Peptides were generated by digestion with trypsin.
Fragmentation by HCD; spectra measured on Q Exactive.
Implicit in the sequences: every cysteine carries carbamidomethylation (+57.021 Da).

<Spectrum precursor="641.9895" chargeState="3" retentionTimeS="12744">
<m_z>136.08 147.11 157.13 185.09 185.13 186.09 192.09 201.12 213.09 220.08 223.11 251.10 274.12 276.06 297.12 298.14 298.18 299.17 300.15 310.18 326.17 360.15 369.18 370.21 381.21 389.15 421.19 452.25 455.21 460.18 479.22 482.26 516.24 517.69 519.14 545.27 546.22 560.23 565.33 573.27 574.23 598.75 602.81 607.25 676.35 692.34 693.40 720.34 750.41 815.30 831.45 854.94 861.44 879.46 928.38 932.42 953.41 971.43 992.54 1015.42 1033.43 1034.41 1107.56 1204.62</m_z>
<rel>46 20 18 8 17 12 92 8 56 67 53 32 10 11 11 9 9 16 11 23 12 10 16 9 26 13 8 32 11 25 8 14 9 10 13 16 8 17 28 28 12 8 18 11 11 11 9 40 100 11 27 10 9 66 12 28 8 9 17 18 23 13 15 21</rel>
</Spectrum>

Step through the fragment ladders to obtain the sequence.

The precursor, m/z 641.9895 with charge state 3+, has neutral mass 1922.947 Da.

Reading from the C-terminal end, the y series starts at water plus a proton (19.018):
y1 147.11: +128.09 = K
y2 310.18: +163.07 = Y
y3 381.21: +71.03 = A
y4 452.25: +71.04 = A
y5 565.33: +113.08 = L/I
y7 750.41: +185.08 = a mass that would fit A + N, or G + Q
y8 879.46: +129.05 = E
y9 992.54: +113.08 = L/I
y10 1107.56: +115.02 = D
y11 1204.62: +97.06 = P
Going from the last y ion to the whole peptide (MH+): 719.33 = a gap, not read here

b series, read from the N-terminus, starting from a proton (1.007):
b2 185.13: +184.12 = a mass that would fit A + L/I
b3 300.15: +115.02 = D
b4 460.18: +160.03 = C(+57.02)
b5 573.27: +113.09 = L/I
b6 720.34: +147.07 = F
b8 932.42: +212.08 = a mass that would fit D + P

What the steps support is [184.12 Da]DCLFPDLE[185.08 Da]LAAYK; they leave the rest open. Mass does not tell L from I, so L stands for either.

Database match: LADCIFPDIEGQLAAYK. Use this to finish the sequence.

184.12 Da is LA, whose residues add up to 184.121.
185.08 Da is GQ, whose residues add up to 185.080.
Total: 1922.945 Da calculated, 1922.947 Da from the precursor.

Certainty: 0.99
Identified fragments: 136.08 (imm Y); 147.11 (y1); 157.13 (a2); 185.09 (int(PD-CO)); 185.13 (b2); 186.09 (int(GQ)); 213.09 (int(PD)); 274.12 (int(CI)); 276.06 (int(DC)); 299.17 (int(GQL)); 300.15 (b3); 310.18 (y2); 326.17 (int(PDI)); 360.15 (int(FPD)); 370.21 (int(GQLA)); 381.21 (y3); 389.15 (int(DCI)); 421.19 (int(CIF)); 452.25 (y4); 455.21 (int(PDIE)); 460.18 (b4); 545.27 (a5); 565.33 (y5); 573.27 (b5); 602.81 (y11++); 676.35 (y12++); 692.34 (a6); 720.34 (b6); 750.41 (y7); 861.44 (y8-H2O); 879.46 (y8); 932.42 (b8); 992.54 (y9); 1107.56 (y10); 1204.62 (y11)